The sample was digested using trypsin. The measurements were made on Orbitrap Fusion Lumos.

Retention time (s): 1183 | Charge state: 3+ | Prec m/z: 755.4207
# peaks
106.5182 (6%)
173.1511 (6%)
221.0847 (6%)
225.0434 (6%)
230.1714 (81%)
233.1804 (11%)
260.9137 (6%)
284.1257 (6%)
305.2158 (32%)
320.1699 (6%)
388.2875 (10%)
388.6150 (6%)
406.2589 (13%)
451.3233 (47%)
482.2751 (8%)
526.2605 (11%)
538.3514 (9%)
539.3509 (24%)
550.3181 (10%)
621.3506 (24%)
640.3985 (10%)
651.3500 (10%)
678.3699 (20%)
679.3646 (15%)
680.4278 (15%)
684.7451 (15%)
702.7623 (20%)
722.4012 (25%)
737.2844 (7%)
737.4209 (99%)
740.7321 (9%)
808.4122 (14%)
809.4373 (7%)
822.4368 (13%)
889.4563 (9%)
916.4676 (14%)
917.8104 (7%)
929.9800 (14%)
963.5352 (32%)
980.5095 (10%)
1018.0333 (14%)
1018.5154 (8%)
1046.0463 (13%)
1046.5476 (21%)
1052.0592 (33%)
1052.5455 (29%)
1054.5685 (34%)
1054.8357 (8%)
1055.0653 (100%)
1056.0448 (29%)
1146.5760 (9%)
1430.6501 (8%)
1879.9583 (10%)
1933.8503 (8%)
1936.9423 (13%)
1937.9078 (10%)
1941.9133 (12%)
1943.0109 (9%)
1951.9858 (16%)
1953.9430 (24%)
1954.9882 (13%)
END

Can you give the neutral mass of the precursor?
Multiplying (m/z − 1.00728) by 3 gives a neutral mass of 2263.240 Da.

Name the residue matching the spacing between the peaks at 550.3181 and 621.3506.
The gap equals 71.0325 and corresponds to alanine (A), which has a residue mass of 71.0371.

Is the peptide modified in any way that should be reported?
Yes. Reportable: a TMTpro tag on the N-terminus and a TMTpro tag on K16.

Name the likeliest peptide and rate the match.
[+304.2071]-TSGAGPNQQRPGETQK[+304.2071]
Estimated confidence: 90%

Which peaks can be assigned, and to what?
451.3233  y1
305.2158  intact tag
963.5352  y6
621.3506  b4
678.3699  b5
680.4278  y3
929.9800  y15²⁺
822.4368  y12²⁺
406.2589  b1
651.3500  b10²⁺
550.3181  b3
889.4563  b7
482.2751  y6²⁺

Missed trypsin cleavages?
No site was missed.

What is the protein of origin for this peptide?
E3 ubiquitin-protein ligase RNF25 (Rnf25, Q9QZR0), residues 316 to 331.

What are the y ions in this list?
y1, y3, y6, y12 and y15.

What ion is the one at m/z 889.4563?
The m/z 889.4563 peak is b7, meaning the first 7 residues (TSGAGPN), charge 1+.